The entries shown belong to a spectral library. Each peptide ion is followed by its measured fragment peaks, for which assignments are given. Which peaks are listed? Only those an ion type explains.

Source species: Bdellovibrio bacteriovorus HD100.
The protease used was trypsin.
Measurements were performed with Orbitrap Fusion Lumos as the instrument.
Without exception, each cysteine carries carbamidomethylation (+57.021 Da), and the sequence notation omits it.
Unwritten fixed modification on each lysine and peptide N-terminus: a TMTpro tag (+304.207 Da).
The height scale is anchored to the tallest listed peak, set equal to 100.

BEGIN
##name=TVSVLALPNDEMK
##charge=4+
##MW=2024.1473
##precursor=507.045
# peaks
212.103, 9.6 "int. PN"
305.215, 12.2 "tag ion"
327.129, 32.7 "int. PND"
359.118, 7.2 "int. NDE"
406.262, 23.0 "b1"
451.321, 100.0 "y1"
456.172, 17.4 "int. PNDE"
505.332, 15.3 "b2"
519.266, 17.5 "y6²⁺"
574.351, 33.7 "b3-H2O"
582.359, 51.3 "y2"
592.363, 57.8 "b3"
663.438, 8.8 "a4"
673.422, 15.3 "b4-H2O"
691.432, 54.3 "b4"
711.409, 6.7 "y3"
804.515, 17.2 "b5"
875.552, 25.2 "b6"
940.474, 8.2 "y5"
988.636, 9.8 "b7"
END
Certainty: high

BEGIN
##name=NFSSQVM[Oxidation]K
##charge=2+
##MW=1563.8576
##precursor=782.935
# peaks
305.214, 43.0 "tag ion"
391.264, 19.3 "a1"
419.258, 66.0 "b1"
451.319, 100.0 "y1"
538.332, 22.7 "a2"
566.326, 46.0 "b2"
653.358, 37.4 "b3"
740.388, 21.3 "b4"
750.936, 58.8 "precursor-CH4SO²⁺"
773.926, 81.3 "precursor-H2O²⁺"
912.513, 16.3 "y5"
999.547, 25.5 "y6"
1114.553, 36.4 "b7"
1146.609, 17.7 "y7"
END
Certainty: high